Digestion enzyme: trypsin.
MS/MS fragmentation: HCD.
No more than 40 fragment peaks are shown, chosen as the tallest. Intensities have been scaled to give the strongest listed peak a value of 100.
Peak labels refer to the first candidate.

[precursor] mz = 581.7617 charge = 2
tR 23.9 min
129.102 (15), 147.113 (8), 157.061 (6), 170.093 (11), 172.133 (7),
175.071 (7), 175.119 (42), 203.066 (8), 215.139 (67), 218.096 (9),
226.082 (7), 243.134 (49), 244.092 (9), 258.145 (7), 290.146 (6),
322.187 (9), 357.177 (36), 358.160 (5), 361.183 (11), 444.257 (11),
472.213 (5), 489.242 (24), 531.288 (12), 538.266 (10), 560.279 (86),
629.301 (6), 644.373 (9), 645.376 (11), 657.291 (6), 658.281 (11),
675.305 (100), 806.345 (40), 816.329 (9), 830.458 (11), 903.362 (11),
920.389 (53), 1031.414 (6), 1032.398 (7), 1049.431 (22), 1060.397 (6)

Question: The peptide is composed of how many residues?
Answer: It contains 10 residues.

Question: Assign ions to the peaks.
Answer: 175.119 -> y1 | 290.146 -> y2 | 361.183 -> y3 | 489.242 -> y4 | 560.279 -> y5 | 675.305 -> y6 | 806.345 -> y7 | 920.389 -> y8 | 1049.431 -> y9 | 243.134 -> b2 | 357.177 -> b3 | 472.213 -> y4-NH3 | 657.291 -> y6-H2O | 658.281 -> y6-NH3 | 903.362 -> y8-NH3 | 1031.414 -> y9-H2O | 1032.398 -> y9-NH3 | 215.139 -> a2 | 226.082 -> internal EN-H2O | 244.092 -> internal EN

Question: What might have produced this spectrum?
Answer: {"LENMN(deam)AQADR": "very strong, 99%"}

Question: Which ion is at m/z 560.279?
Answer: The peak at m/z 560.279 is y5: the last 5 residues (AQADR), charge 1+.

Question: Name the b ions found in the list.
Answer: b2 and b3.

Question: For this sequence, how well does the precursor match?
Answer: Calc. m/z 581.7615, error +0.4 ppm.

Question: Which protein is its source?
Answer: Testis-specific Y-encoded-like protein 5 (TSPYL5, Q86VY4), residues 212 to 221.